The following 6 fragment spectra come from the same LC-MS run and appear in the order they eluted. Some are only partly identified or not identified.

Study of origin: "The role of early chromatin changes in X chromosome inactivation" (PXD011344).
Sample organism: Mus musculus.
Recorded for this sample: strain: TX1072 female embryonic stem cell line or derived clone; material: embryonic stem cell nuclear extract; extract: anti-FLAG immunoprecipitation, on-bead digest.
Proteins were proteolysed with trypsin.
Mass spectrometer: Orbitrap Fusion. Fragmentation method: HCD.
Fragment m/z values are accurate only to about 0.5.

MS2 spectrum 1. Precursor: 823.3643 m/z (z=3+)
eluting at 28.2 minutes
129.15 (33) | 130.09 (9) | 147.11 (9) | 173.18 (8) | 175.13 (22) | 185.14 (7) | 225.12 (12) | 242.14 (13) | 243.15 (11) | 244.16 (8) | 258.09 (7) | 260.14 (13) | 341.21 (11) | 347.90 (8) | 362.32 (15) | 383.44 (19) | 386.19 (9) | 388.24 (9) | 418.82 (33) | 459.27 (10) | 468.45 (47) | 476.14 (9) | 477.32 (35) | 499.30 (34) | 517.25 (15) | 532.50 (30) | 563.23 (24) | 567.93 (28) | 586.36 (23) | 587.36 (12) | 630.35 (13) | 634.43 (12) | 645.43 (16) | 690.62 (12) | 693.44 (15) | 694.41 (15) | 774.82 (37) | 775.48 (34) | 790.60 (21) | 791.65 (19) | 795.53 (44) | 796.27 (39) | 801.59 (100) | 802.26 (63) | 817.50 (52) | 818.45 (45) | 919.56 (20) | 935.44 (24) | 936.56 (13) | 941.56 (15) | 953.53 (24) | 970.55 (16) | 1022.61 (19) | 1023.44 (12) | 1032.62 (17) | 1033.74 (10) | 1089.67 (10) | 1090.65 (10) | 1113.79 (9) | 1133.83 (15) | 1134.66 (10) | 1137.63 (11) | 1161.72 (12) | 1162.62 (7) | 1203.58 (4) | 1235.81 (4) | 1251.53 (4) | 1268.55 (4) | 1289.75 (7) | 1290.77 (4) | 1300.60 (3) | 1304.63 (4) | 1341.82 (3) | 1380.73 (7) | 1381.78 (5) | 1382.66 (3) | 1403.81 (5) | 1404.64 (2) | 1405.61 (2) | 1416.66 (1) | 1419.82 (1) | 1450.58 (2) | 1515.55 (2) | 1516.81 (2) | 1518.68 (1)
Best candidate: HSGGHFAAAVQAMDC[Dioxidation]ETHSPQVR
Posterior probability: 90%
Calculated monoisotopic mass: 2467.0757 Da
Mass error: -1.9 ppm
Ion assignments:
- 175.13: y1
- 225.12: b2
- 347.90: b7²⁺
- 362.32: y6²⁺
- 383.44: b8²⁺
- 418.82: b9²⁺
- 468.45: b10²⁺
- 476.14: b5
- 477.32: y8²⁺
- 499.30: y4
- 532.50: b11²⁺
- 567.93: b12²⁺
- 586.36: y5
- 690.62: b14²⁺
- 935.44: b10
- 936.56: b10 M+1
- 953.53: y8
- 1203.58: y10
- 1380.73: b14
- 1381.78: b14 M+1
- 1405.61: y12
- 1515.55: b15

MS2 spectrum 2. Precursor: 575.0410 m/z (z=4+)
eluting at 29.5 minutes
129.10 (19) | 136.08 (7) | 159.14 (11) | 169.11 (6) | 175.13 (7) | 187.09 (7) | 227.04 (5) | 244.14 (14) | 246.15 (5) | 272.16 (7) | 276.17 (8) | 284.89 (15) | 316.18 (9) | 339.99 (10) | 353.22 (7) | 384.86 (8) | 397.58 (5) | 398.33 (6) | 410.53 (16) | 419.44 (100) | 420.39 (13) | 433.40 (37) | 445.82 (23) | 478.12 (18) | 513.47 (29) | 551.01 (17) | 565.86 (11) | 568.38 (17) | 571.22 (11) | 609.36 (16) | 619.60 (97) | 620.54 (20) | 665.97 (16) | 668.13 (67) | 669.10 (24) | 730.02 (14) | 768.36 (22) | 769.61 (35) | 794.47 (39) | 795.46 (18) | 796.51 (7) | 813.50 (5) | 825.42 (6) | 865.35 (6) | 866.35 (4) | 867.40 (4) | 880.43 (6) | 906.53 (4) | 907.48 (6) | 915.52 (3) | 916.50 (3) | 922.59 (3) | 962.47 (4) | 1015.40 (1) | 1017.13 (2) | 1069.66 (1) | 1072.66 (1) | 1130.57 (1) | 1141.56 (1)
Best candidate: DQLRDAS[Phospho]PPPAFKPEPPKAR
Posterior probability: 75%
Ion assignments:
- 175.13: y1
- 227.04: b2-NH3
- 244.14: b2
- 246.15: y2
- 284.89: y5²⁺
- 384.86: b7-H3PO4²⁺
- 433.40: b8-H3PO4²⁺
- 445.82: y12³⁺
- 478.12: y13³⁺
- 513.47: b4
- 551.01: precursor-H3PO4⁴⁺
- 565.86: b11-H3PO4²⁺
- 568.38: y5
- 619.60: y11²⁺
- 668.13: y12²⁺
- 768.36: b7-H3PO4
- 794.47: y7
- 795.46: y7 M+1
- 922.59: y8
- 1069.66: y9
- 1130.57: b11-H3PO4

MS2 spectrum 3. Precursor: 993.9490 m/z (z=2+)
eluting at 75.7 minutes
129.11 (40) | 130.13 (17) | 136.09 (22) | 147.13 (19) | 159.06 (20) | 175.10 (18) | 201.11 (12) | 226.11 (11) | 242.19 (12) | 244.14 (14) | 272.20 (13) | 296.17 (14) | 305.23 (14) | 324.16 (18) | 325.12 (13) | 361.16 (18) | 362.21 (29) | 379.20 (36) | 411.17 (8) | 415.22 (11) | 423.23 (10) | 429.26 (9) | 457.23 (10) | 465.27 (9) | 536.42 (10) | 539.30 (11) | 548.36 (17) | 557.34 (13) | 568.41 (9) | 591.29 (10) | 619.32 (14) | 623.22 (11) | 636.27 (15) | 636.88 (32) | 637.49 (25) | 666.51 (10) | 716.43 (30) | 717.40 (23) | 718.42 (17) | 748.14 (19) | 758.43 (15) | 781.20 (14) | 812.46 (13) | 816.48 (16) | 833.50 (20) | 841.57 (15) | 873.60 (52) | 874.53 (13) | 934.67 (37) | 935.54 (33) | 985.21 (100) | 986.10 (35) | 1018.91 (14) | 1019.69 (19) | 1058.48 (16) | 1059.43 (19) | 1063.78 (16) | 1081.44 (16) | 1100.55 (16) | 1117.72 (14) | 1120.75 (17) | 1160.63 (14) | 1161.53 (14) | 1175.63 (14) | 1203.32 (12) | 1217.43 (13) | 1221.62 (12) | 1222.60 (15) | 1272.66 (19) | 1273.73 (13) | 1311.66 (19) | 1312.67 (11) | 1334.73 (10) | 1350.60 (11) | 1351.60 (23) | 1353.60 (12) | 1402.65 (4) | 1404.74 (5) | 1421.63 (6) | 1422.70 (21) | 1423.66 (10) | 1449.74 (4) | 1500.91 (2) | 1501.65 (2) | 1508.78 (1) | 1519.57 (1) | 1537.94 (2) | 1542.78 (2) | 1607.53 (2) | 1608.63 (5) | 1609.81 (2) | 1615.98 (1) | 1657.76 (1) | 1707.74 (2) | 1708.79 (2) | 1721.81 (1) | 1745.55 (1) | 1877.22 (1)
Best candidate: QLHWAEYIENYCMGTK picked at isotope +1
Posterior probability: 98%
Calculated monoisotopic mass: 1984.8812 Da
Ion assignments:
- 129.11: y1-H2O
- 136.09: Y immonium
- 147.13: y1
- 159.06: W immonium
- 242.19: b2
- 305.23: y3
- 361.16: b3-H2O
- 362.21: b3-NH3
- 379.20: b3
- 539.30: y5
- 548.36: b4-NH3
- 619.32: b5-NH3
- 636.27: b5
- 816.48: y7
- 841.57: b13²⁺
- 1058.48: y9
- 1221.62: y10
- 1350.60: y11
- 1404.74: y12-NH3
- 1421.63: y12

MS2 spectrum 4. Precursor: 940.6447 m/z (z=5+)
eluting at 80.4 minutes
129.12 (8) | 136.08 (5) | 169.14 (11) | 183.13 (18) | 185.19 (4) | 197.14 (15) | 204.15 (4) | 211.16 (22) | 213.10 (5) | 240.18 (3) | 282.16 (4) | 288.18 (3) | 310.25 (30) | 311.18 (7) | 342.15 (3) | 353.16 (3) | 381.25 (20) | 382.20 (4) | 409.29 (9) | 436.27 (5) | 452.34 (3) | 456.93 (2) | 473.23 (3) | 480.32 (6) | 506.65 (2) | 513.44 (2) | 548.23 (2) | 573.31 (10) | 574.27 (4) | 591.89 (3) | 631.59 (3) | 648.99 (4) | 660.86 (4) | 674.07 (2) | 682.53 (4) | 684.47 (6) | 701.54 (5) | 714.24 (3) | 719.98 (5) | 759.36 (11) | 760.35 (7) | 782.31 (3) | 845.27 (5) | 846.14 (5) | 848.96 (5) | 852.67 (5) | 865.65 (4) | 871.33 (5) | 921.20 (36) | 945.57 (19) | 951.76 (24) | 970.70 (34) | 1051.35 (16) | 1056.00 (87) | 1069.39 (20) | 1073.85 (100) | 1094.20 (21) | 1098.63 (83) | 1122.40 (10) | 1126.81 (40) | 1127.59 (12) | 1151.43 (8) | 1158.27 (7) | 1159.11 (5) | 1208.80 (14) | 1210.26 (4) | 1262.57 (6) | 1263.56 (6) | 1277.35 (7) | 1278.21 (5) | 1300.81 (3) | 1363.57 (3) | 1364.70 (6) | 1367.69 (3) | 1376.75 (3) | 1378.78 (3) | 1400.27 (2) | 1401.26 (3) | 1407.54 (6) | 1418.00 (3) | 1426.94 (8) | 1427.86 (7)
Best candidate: VPLVAPEDLRDDVIENAPTTHTEEYSGEEKTWMWWHNFR picked at isotope +1
Posterior probability: 25%
Alternatives: VPLVAPEDLRDDVIEN[Deamidated]APTTHTEEYSGEEKTWMWWHNFR (5%)
Ion assignments under the best match:
- 136.08: Y immonium
- 169.14: a2
- 197.14: b2
- 282.16: a3
- 310.25: b3
- 381.25: a4
- 409.29: b4
- 436.27: y3
- 452.34: a5
- 473.23: y6²⁺
- 480.32: b5
- 573.31: y4
- 574.27: y4 M+1
- 660.86: b12²⁺
- 759.36: y5
- 945.57: y6
- 951.76: y22³⁺
- 1056.00: y25³⁺
- 1073.85: b20²⁺
- 1094.20: y26³⁺
- 1126.81: y27³⁺
- 1208.80: y18²⁺
- 1262.57: y8
- 1263.56: y8 M+1
- 1363.57: y9

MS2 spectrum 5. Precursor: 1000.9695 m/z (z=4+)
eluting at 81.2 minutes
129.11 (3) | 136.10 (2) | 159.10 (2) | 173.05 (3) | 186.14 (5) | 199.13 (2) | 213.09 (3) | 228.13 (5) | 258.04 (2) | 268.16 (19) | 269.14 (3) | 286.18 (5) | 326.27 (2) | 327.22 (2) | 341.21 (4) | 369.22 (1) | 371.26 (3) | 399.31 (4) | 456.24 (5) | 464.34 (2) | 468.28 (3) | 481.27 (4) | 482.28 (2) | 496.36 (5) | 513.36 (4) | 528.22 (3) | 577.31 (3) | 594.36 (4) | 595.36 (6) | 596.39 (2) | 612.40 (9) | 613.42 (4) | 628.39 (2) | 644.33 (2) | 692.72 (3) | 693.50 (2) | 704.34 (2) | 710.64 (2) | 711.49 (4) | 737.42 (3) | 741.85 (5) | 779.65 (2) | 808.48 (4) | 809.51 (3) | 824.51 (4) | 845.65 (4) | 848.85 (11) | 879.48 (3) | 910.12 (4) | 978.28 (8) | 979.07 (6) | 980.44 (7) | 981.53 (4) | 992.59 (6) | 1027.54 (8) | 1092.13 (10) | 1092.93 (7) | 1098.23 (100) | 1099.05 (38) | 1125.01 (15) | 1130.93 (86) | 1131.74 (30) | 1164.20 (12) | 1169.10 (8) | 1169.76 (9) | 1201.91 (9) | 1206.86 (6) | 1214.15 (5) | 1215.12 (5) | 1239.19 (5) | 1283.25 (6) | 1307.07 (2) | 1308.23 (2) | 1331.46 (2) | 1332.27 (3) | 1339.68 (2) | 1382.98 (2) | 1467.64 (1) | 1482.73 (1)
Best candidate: ATLLNVPDLSDSIHSANASERDDISEIQSLAS[Phospho]DHSGR
Posterior probability: 55%
Alternatives: ATLLNVPDLSDSIHS[Phospho]ANASERDDISEIQSLASDHSGR (10%); ATLLNVPDLSDSIHSANAS[Phospho]ERDDISEIQSLASDHSGR (5%); ATLLNVPDLSDSIHSANASERDDISEIQS[Phospho]LASDHSGR (5%)
Ion assignments under the best match:
- 173.05: b2
- 268.16: b3-H2O
- 399.31: b4
- 513.36: b5
- 594.36: b6-H2O
- 595.36: b6-NH3
- 596.39: b6-NH3 M+1
- 612.40: b6
- 613.42: b6 M+1
- 711.49: y7-H3PO4
- 1027.54: b29³⁺ or y29-H3PO4³⁺
- 1098.23: y30³⁺ or y31-H3PO4³⁺
- 1130.93: y31³⁺ or y32-H3PO4³⁺
- 1169.10: y33-H3PO4³⁺
- 1201.91: y33³⁺
- 1214.15: y23-H3PO4²⁺
- 1339.68: b13

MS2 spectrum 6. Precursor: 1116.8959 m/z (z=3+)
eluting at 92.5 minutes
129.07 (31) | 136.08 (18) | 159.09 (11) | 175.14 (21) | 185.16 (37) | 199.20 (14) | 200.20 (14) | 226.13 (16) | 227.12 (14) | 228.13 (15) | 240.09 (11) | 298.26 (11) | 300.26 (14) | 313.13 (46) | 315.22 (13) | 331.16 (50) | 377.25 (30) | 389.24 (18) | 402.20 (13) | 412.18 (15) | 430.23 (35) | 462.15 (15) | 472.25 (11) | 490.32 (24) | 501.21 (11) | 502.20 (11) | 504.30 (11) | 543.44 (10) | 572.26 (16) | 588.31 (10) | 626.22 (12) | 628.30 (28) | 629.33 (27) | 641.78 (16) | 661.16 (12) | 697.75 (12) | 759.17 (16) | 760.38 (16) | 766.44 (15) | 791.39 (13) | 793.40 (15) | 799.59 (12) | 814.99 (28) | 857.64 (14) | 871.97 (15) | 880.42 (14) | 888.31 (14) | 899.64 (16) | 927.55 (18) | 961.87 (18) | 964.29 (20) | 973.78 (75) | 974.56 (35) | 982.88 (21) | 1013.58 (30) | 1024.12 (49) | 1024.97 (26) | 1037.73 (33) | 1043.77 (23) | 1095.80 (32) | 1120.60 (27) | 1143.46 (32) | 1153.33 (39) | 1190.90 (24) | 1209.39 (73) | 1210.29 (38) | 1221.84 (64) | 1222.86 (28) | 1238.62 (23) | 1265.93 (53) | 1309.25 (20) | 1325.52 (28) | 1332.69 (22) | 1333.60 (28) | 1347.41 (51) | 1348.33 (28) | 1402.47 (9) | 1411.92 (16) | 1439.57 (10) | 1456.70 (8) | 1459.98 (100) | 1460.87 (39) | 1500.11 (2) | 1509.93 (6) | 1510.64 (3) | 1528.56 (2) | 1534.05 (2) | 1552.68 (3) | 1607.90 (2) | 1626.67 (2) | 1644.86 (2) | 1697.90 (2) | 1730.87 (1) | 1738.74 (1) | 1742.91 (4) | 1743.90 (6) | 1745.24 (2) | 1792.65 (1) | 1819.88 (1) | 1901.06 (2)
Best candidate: TTQVPQYILDDFIQNDRAAECN[Deamidated]IVVTQPR
Posterior probability: 35%
Alternatives: TTQVPQYILDDFIQNDRAAECNIVVTQ[Deamidated]PR (35%); TTQVPQYILDDFIQ[Deamidated]NDRAAECNIVVTQPR (5%)
Ion assignments under the best match:
- 136.08: Y immonium
- 175.14: y1
- 185.16: b2-H2O
- 313.13: b3-H2O
- 331.16: b3
- 402.20: a4
- 412.18: b4-H2O
- 430.23: b4
- 501.21: y4
- 927.55: y8
- 964.29: y17²⁺
- 973.78: y25³⁺
- 1013.58: y9-NH3
- 1037.73: y18²⁺
- 1095.80: y19²⁺ or b19²⁺
- 1153.33: y20²⁺
- 1209.39: y21²⁺
- 1265.93: y22²⁺
- 1325.52: b23²⁺
- 1347.41: y23²⁺
- 1411.92: y24²⁺
- 1459.98: y25²⁺
- 1509.93: y26²⁺